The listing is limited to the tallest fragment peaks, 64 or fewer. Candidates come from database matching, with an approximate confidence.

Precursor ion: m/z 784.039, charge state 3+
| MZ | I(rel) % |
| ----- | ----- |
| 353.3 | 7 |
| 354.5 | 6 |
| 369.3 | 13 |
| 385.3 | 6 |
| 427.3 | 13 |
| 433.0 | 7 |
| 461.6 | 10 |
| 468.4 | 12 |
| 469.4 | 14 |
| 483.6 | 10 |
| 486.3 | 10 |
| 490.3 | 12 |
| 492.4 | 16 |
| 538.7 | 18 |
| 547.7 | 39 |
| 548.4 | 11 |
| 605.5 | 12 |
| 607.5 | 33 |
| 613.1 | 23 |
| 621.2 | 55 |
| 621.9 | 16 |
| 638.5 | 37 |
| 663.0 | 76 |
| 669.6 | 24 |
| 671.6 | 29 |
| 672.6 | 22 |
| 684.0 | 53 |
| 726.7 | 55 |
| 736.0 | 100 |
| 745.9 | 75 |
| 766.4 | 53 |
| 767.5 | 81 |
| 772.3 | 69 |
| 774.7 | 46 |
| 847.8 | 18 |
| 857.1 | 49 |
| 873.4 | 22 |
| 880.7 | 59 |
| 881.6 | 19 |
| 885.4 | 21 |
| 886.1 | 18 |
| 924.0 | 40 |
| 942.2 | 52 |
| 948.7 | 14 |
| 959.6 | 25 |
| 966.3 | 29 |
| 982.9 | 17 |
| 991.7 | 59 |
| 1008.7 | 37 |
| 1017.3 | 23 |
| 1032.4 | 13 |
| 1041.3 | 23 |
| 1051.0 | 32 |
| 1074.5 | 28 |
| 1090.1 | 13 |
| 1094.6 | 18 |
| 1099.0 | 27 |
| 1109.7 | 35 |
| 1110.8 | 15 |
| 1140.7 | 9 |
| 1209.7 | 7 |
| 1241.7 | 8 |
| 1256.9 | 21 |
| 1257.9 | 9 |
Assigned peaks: [(369.3, "y_3 +VDK(+8.01)"), (468.4, "y_4 +V"), (638.5, "y_6 +GL"), (767.5, "y_7 +E"), (880.7, "y_8 +I"), (1008.7, "y_9 +Q"), (1109.7, "y_10 +T"), (1256.9, "y_11 +F"), (924.0, "y_16^2"), (959.6, "y_17^2 +A"), (1017.3, "y_18^2 +D"), (1074.5, "y_19^2 +D"), (745.9, "y_20^3 +S"), (433.0, "b_4"), (1094.6, "b_10"), (547.7, "b_10^2"), (1241.7, "b_11 +F"), (621.2, "b_11^2"), (736.0, "b_13^2 +TQ"), (857.1, "b_15^2 +IE"), (885.4, "b_16^2 +G"), (942.2, "b_17^2 +L"), (991.7, "b_18^2 +V"), (1041.3, "b_19^2 +V"), (486.3, "b_5-18"), (663.0, "b_12-18^2"), (881.6, "y_8 13C"), (1110.8, "y_10 13C"), (1257.9, "y_11 13C")]
Best candidate: DSDDATHSHQFTQIEGLVVDK(+8.01)
Match probability: 0.99
Other candidates: none
Matched intensity: 57%
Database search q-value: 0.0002
Source protein: Phenylalanine--tRNA ligase alpha subunit (pheS, A6QG39)
Protein positions: 202-222
Order taken from the database: T6-Q10, D20-K21

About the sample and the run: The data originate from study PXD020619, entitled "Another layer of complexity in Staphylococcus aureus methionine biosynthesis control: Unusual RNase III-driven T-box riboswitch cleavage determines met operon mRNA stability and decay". The analysed material came from Staphylococcus aureus subsp. aureus str. Newman. The sample: strain: Newman; material: cells; medium: chemically defined medium without methionine; treatment: methionine addition after methionine deprivation; dose: 10 mM methionine. The sample was digested using trypsin. MS2 resolution: low (0.5 m/z tolerance).